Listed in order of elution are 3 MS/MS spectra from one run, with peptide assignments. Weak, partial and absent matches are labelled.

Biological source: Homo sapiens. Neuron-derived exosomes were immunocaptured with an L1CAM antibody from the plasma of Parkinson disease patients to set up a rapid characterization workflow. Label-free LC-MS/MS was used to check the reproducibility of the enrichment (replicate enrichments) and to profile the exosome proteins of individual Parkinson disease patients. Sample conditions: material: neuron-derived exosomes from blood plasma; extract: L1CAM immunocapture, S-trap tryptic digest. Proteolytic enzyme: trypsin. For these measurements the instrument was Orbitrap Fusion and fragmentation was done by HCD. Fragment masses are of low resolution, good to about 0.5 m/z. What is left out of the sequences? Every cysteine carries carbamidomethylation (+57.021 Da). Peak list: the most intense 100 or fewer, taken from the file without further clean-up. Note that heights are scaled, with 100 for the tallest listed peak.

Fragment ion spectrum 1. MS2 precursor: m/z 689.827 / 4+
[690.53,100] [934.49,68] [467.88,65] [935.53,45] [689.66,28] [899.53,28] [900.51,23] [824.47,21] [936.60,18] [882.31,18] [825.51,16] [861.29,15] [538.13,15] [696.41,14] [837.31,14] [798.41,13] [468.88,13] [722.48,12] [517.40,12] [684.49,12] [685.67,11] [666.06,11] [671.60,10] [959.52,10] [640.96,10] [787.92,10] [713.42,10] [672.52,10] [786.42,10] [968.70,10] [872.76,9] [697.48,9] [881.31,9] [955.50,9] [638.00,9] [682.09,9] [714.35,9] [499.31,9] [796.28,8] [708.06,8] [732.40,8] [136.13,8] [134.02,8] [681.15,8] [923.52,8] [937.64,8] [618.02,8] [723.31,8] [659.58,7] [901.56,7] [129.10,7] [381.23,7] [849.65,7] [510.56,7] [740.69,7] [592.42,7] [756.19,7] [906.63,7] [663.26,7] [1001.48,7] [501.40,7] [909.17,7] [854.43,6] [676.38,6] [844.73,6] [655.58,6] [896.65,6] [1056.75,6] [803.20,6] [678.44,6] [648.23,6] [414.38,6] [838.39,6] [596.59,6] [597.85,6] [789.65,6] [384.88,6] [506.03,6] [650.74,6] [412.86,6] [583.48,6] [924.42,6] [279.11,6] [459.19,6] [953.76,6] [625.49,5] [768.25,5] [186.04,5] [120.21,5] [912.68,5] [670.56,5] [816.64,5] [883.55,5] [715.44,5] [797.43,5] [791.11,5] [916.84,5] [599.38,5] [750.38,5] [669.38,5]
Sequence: EGVQKEDIPPADLSDQVPDTESETR selected as M+1
Confidence: 70%
Interpreted peaks:
ion	m/z
b4	414.38
y8^2	467.88
y6	722.48
y6 isotope	723.31
b14^2	740.69
b7	786.42
y22^3	824.47
y7	837.31
y7 isotope	838.39
b8	899.53
y8	934.49
y8 isotope	935.53

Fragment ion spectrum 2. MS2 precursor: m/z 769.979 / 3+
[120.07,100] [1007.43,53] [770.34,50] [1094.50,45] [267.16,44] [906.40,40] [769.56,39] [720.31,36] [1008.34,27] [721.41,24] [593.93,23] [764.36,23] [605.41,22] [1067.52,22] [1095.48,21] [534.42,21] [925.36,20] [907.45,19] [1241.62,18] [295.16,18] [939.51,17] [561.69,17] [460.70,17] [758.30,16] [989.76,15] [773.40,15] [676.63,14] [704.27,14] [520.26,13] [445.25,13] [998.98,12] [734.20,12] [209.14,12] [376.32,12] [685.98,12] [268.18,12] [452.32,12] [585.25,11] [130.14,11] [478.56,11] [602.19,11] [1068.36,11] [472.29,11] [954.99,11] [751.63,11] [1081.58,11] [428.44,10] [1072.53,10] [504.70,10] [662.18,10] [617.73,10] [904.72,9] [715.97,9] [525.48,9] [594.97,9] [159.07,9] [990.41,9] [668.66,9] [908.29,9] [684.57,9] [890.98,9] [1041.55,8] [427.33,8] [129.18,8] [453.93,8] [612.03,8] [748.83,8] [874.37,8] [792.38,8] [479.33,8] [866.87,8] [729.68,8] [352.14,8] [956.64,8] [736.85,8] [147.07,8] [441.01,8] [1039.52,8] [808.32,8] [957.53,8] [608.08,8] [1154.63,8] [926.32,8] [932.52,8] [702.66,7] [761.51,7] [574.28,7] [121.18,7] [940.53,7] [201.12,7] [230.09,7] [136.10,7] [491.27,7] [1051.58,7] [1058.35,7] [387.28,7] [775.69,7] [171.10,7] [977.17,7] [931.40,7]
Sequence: FFTSHN(+0.98)GM(+15.99)QFSTWDNDNDK
Confidence: 95%
Modified residues: deamidation on N6 and oxidation on M8
Calculated mass: 2306.9175 Da
Interpreted peaks:
ion	m/z
imm(F)	120.07
y1-H2O	129.18
y1-NH3	130.14
y1	147.07
imm(W)	159.07
a2	267.16
b2	295.16
y3	376.32
y7^2	453.93
y4	491.27
b9^2	534.42
y5	605.41
b10^2	608.08
y6	720.31
b7	792.38
y7	906.40
y7 isotope	907.45
b8	939.51
b8 isotope	940.53
y8-NH3	990.41
y8	1007.43
y8 isotope	1008.34
b9	1067.52
b9 isotope	1068.36
y9	1094.50
y9 isotope	1095.48
y10	1241.62

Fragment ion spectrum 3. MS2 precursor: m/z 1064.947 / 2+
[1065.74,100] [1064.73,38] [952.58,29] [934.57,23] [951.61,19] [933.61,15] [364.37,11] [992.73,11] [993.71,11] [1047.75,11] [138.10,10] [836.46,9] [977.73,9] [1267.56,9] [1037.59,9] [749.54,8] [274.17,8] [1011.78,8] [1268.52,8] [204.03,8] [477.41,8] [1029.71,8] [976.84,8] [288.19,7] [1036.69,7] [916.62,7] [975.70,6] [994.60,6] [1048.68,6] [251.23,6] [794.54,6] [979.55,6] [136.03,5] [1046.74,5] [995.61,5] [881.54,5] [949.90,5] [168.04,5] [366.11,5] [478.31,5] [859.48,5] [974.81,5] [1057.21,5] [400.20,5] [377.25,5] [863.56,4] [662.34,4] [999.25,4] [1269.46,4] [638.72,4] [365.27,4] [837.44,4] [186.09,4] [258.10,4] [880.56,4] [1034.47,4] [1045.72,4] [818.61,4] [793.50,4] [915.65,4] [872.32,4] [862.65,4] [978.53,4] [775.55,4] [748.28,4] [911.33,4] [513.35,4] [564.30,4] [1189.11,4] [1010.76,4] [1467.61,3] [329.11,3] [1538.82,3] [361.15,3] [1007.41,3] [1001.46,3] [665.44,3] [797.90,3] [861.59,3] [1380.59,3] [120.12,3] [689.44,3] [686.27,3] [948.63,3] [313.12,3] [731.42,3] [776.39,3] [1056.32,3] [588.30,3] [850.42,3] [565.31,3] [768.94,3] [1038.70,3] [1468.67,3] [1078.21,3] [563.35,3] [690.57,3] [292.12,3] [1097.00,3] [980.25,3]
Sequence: FSAVGEASICEDDWNSGER
Confidence: 80%
Interpreted peaks:
ion	m/z
b3-H2O	288.19
y3	361.15
a4	377.25
a6	563.35
b7	662.34
b8-H2O	731.42
y6	748.28
b8	749.54
y7	863.56
y10	1267.56
y10 isotope	1268.52
y11	1380.59
y12	1467.61
y12 isotope	1468.67
y13	1538.82